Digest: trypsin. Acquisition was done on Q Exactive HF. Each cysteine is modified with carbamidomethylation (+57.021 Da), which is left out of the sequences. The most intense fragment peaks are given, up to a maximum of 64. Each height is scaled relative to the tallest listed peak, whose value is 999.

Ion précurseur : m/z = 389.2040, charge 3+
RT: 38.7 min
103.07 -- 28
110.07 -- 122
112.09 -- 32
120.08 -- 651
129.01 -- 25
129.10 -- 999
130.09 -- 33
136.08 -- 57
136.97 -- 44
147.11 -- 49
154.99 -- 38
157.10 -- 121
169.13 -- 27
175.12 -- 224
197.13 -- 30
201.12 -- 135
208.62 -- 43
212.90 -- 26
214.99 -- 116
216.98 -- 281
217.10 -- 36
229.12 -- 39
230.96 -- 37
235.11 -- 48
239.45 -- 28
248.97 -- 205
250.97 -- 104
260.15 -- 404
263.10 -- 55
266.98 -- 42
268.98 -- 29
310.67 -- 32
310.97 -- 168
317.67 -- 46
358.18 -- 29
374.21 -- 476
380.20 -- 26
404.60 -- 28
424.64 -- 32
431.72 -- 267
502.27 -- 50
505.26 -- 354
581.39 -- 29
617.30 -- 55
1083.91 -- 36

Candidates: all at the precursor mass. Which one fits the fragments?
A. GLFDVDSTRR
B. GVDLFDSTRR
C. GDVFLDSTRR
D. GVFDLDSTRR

The answer is D. The b and y ion matches total 3 for A, 5 for B, 4 for C and 7 for D.

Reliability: 99%
Fragment ions: 112.09 Imm-R-NH3, 120.08 Imm-F, 129.10 a2, 157.10 b2, 175.12 y1, 201.12 internal-DL-CO, 229.12 internal-DL, 235.11 internal-FD-CO, 260.15 y4(2+), 263.10 internal-FD, 317.67 y5(2+), 374.21 y6(2+), 431.72 y7(2+), 502.27 y4-NH3, 505.26 y8(2+), 617.30 y5-NH3